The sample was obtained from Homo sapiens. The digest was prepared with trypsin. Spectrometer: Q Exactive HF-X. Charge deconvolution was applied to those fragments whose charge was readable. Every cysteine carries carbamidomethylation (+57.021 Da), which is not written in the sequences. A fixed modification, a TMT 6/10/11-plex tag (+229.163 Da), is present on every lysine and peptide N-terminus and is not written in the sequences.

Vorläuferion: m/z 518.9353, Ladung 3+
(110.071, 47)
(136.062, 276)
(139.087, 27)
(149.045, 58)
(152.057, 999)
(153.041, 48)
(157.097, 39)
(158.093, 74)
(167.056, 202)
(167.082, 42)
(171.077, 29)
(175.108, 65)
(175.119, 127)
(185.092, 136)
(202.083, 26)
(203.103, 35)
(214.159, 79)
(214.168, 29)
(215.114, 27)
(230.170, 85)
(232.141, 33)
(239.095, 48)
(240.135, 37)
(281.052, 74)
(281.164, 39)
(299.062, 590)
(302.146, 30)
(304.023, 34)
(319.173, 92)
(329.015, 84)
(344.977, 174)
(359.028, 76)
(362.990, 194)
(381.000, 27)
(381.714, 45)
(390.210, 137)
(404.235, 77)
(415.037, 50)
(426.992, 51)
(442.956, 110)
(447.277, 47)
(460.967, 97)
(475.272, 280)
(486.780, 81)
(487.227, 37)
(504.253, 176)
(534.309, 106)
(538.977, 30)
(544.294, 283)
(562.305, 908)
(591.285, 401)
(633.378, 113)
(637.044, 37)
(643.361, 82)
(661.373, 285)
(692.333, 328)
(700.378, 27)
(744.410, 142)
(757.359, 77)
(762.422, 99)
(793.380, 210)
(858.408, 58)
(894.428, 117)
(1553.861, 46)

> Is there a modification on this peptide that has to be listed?
No.

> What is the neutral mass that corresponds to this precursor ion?
Result 1553.784 Da; calc: (m/z − 1.00728) × 3.

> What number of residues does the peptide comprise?
Residues: 14.

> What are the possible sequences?
1. SSASVTTTSNASGR, probability 0.99

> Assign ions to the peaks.
y1-NH3 at 158.093 | int(TT-CO) at 175.108 | y1 at 175.119 | int(TT-H2O) at 185.092 | int(SN) at 202.083 | int(TT) at 203.103 | y2-NH3 at 215.114 | whole tag at 230.170 | y2 at 232.141 | y3-NH3 at 302.146 | y3 at 319.173 | y4 at 390.210 | b2 at 404.235 | a3 at 447.277 | b3 at 475.272 | y5-NH3 at 487.227 | y5 at 504.253 | a4 at 534.309 | b4-H2O at 544.294 | b4 at 562.305 | y6 at 591.285 | a5 at 633.378 | b5-H2O at 643.361 | b5 at 661.373 | y7 at 692.333 | b6-H2O at 744.410 | b6 at 762.422 | y8 at 793.380 | y9 at 894.428

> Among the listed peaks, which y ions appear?
y1, y2, y3, y4, y5, y6, y7, y8 and y9.

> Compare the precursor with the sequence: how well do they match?
Expected m/z 518.9355; deviation -0.5 ppm.

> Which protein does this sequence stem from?
Keratin, type I cytoskeletal 13 (KRT13, P13646), residues 437 to 450.

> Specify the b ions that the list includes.
b2, b3, b4, b5 and b6.